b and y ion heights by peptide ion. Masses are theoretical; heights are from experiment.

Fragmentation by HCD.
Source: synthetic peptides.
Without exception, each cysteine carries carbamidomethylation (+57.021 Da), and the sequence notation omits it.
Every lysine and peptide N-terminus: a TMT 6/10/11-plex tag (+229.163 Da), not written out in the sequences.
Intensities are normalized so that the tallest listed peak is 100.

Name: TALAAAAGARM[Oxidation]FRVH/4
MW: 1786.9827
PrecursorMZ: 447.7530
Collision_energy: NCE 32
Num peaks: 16
156.077 16 y1
255.145 2 y2
331.218 11 b1
354.187 4 y9^3
377.866 5 y10^3
401.545 2 y11^3
402.255 90 b2
495.259 27 y8^2
515.339 100 b3
530.777 56 y9^2
566.296 62 y10^2
586.376 86 b4
601.814 43 y11^2
637.333 18 y12^2
657.413 26 b5
728.450 3 b6

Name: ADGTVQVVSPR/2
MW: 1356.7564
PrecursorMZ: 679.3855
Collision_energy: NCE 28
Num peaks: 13
175.119 14 y1
272.172 23 y2
301.207 45 b1
359.204 18 y3
416.234 17 b2
458.272 9 y4
557.341 83 y5
801.430 100 b6
900.499 46 b7
942.537 17 y9
999.567 57 b8
1057.564 43 y10
1086.599 47 b9

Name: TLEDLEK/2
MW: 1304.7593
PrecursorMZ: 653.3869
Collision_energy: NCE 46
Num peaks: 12
331.218 82 b1
376.276 52 y1
444.302 24 b2
505.318 22 y2
573.345 26 b3
618.402 30 y3
688.371 100 b4
733.429 9 y4
801.456 10 b5
862.472 4 y5
930.498 5 b6
975.556 3 y6

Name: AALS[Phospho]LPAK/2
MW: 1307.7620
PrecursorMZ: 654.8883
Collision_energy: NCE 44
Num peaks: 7
301.207 61 b1
372.244 62 b2
376.276 100 y1
447.313 13 y2
485.328 23 b3
544.366 85 y3
657.450 13 y4

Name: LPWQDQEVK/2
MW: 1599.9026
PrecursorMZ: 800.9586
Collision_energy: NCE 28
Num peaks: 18
343.254 100 b1
376.276 21 y1
440.307 2 b2
475.344 13 y2
581.309 2 y7^2
604.387 5 y3
626.386 4 b3
629.835 32 y8^2
732.445 23 y4
754.445 4 b4
847.472 9 y5
869.472 15 b5
975.531 5 y6
997.530 1 b6
1126.573 4 b7
1161.610 2 y7
1225.641 3 b8
1258.663 33 y8

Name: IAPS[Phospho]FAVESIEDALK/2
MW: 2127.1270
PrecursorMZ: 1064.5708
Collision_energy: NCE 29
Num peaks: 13
343.254 47 b1
376.276 42 y1
414.291 100 b2
489.360 10 y2
511.344 4 b3
560.397 44 y3
675.424 8 y4
804.466 11 y5
896.448 5 b6
1004.583 13 y7
1133.625 10 y8
1232.694 8 y9
1714.850 6 y13

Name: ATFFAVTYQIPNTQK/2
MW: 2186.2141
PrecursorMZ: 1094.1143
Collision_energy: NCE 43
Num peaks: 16
301.207 88 b1
376.276 54 y1
402.255 100 b2
504.334 19 y2
549.323 81 b3
605.382 15 y3
661.369 2 y9^2
696.392 76 b4
719.425 7 y4
767.429 67 b5
816.478 42 y5
866.497 24 b6
929.562 3 y6
967.545 11 b7
1130.608 1 b8
1258.667 2 b9